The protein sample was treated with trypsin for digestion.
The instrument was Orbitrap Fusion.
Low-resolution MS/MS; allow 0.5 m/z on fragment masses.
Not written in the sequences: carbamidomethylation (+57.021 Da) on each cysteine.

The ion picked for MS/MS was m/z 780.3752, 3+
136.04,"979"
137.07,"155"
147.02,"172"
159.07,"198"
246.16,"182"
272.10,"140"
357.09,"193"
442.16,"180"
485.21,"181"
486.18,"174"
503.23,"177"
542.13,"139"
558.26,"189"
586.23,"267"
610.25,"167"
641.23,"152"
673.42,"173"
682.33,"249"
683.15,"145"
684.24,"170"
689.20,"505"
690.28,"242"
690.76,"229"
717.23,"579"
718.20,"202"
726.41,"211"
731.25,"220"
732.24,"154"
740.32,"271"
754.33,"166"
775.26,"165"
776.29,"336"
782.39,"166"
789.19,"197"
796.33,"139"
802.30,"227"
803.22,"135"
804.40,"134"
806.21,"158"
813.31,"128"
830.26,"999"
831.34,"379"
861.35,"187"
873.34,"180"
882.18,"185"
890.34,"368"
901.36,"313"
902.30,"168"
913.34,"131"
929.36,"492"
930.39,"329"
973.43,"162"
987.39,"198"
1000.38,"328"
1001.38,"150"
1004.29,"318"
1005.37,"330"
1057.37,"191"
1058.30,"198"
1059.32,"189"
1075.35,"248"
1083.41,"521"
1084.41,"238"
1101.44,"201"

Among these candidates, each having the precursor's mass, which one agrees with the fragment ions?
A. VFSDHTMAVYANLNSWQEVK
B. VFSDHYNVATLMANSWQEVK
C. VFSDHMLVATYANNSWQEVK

C, that is, VFSDHMLVATYANNSWQEVK.

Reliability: confident
Peak assignments:
147.02	y1
246.16	y2
503.23	y4
689.20	y5
776.29	y6
890.34	y7
1004.29	y8
1075.35	y9
586.23	b5
717.23	b6
830.26	b7
929.36	b8
1000.38	b9
1101.44	b10
782.39	b14++
357.09	y3-H2O
485.21	y4-H2O
873.34	y7-NH3
987.39	y8-NH3
1057.37	y9-H2O
1083.41	b10-H2O
542.13	b10-H2O++
802.30	a7
901.36	a8
136.04	immonium Y
159.07	immonium W
690.28	y5 iso1
718.20	b6 iso1
831.34	b7 iso1
930.39	b8 iso1
1001.38	b9 iso1
1084.41	b10-H2O iso1